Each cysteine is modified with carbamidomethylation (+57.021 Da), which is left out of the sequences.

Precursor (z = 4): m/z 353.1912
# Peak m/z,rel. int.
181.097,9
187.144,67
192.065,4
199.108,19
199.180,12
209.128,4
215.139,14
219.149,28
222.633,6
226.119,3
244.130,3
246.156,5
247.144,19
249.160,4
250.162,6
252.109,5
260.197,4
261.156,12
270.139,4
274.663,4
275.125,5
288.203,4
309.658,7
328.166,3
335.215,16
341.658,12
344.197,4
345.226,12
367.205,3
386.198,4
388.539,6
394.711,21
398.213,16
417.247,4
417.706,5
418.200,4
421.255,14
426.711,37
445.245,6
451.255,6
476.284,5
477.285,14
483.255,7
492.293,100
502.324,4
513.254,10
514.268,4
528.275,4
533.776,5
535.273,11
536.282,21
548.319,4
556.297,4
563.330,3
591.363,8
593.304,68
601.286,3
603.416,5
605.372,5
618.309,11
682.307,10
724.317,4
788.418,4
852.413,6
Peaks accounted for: 219.149 a2; 244.130 y2-NH3; 247.144 b2; 261.156 y2; 309.658 y5-CH4SO++; 341.658 y5++; 344.197 b3; 388.539 y10+++; 394.711 y7-CH4SO++; 398.213 y3; 417.247 a4; 418.200 y7-NH3++; 426.711 y7++; 445.245 b4; 451.255 y8-CH4SO++; 483.255 y8++; 533.776 y9++; 535.273 y4; 618.309 y5-CH4SO; 682.307 y5; 788.418 y7-CH4SO; 852.413 y7
ID: VFPTLGIM[Oxidation]HHNK
Assignment confidence: 99%
Other possibilities: none
Protein: Elongation factor 1-gamma (EEF1G, P26641) | Position in protein: 114-125 | Protein's organism: Homo sapiens | Measured neutral mass: 1408.736 Da

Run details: The sample is from Homo sapiens. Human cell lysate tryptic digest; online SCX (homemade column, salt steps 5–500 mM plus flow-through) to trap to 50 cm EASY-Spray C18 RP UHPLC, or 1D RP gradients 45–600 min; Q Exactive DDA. Sample details: material: cell lysate tryptic digest; method: 1D RP UHPLC-MS/MS, 360 min gradient. Fragmented by HCD.